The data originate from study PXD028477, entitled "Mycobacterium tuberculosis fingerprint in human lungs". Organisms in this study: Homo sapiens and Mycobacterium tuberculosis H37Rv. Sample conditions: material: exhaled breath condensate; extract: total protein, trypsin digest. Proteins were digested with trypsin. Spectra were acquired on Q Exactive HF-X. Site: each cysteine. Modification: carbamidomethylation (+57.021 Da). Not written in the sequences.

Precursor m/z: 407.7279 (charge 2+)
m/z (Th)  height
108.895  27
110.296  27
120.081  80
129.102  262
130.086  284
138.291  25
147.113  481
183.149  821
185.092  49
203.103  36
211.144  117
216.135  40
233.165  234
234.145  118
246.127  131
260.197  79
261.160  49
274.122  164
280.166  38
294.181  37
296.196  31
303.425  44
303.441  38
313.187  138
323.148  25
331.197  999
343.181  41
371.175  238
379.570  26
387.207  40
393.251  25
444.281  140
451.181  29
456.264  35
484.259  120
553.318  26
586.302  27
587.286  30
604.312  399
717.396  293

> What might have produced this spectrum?
PICLPSK, probability 99%

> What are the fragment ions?
y1-H2O = 129.102, y1-NH3 = 130.086, y1 = 147.113, a2 = 183.149, int PS = 185.092, b2 = 211.144, y2-H2O = 216.135, y2 = 234.145, int IC-CO = 246.127, int IC = 274.122, y3-H2O = 313.187, y3 = 331.197, a3 = 343.181, b3 = 371.175, int ICL = 387.207, y4 = 444.281, a4 = 456.264, b4 = 484.259, y5-H2O = 586.302, y5-NH3 = 587.286, y5 = 604.312, y6 = 717.396

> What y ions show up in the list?
y1, y2, y3, y4, y5 and y6.

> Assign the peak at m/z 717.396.
m/z 717.396: y6, the last 6 residues (ICLPSK), charge 1+.

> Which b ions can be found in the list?
b2, b3 and b4.